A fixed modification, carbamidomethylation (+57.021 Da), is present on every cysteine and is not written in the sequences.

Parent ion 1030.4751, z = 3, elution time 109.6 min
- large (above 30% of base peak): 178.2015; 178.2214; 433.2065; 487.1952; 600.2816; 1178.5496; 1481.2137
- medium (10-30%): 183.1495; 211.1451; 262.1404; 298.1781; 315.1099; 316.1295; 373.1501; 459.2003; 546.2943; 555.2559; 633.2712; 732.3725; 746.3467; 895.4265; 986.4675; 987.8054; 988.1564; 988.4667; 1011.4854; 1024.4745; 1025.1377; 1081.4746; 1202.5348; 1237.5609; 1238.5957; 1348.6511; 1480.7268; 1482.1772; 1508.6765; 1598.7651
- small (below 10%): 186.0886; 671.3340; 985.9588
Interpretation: QGFGNIATNTDGKNYCGLPGEYWLGNDK - fairly confident, 90%
Molecular formula: C135H197N37O45S | Monoisotopic mass: 3088.3985 Da | Mass error: +1.6 ppm | Intensity explained: 57% | Backbone bonds with an ion: 12 of 27 | Measured neutral mass: 3088.403 Da | Order not shown by the fragments: Q1-G2, F3-D11, G12-Y15, G17-L18, G25-N26, D27-K28
Fragment matches: 183.1495 = int(LP-CO), 186.0886 = b2, 211.1451 = int(LP), 262.1404 = y2, 316.1295 = b3-NH3, 373.1501 = b4-NH3, 433.2065 = y4, 487.1952 = b5-NH3, 546.2943 = y5, 600.2816 = b6-NH3, 633.2712 = int(PGEYW), 732.3725 = y6, 746.3467 = y13-NH3²⁺, 895.4265 = y7, 985.9588 = y17²⁺, 986.4675 = b10-H2O, 1024.4745 = y8, 1081.4746 = y9, 1178.5496 = y10, 1348.6511 = y12, 1508.6765 = y13

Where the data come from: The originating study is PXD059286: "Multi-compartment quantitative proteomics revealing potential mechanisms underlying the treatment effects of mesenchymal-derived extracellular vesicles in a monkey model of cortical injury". The sample under study is from Macaca mulatta. Experimental condition: material: depleted plasma; health: cortical injury of primary motor cortex; time: 14 days after injury (before second infusion). The digest was prepared with trypsin. Which instrument and fragmentation? Orbitrap Fusion Lumos and HCD.